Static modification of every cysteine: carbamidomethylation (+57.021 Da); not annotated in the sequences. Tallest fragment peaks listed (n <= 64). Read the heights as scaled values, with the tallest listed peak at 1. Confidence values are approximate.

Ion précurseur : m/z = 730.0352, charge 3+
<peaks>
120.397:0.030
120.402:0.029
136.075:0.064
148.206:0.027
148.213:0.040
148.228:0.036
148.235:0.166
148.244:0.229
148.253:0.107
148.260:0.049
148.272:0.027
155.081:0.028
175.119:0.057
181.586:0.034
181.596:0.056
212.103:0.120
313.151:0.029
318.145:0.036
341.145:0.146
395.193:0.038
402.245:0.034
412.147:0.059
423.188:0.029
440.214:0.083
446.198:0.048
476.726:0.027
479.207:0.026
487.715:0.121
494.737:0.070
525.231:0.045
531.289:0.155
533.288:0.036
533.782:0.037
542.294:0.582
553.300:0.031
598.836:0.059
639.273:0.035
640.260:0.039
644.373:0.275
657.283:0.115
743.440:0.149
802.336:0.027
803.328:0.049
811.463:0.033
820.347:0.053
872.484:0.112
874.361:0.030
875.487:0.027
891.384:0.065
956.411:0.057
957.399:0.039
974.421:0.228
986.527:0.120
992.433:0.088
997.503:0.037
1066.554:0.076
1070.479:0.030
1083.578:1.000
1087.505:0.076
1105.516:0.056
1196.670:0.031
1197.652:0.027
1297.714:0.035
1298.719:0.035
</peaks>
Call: QANDLDYATLPNEVIEQVR [99%]
Mods: none | Monoisotopic mass: 2187.0808 Da | Precursor error: +1.4 ppm | Cleavages seen: 12 of 18 | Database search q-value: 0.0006 | Order taken from the database: Q1-D6, Q17-V18
Fragment ions: 1083.578: y9 | 542.294: y9++ | 644.373: y5 | 974.421: b9-H2O | 531.289: y4 | 743.440: y6 | 341.145: int. PNE | 986.527: y8 | 212.103: int. PN | 657.283: b6 | 872.484: y7 | 992.433: b9 | 440.214: int. PNEV | 1066.554: y9-NH3 | 1087.505: b10-H2O | 891.384: b8 | 136.075: Imm-Y | 412.147: b4-NH3 | 598.836: y10++ | 175.119: y1 | 1105.516: b10 | 820.347: b7 | 803.328: b7-NH3 | 525.231: b5-NH3 | 640.260: b6-NH3 | 533.782: y9-NH3++ | 533.288: y9-H2O++ | 1298.719: y11 isotope | 1297.714: y11 | 639.273: b6-H2O | 402.245: y3 | 1196.670: y10 | 553.300: int. PNEVI | 874.361: b8-NH3 | 802.336: b7-H2O

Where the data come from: Digestion: trypsin. The mass spectrometer used for acquisition was Orbitrap Eclipse.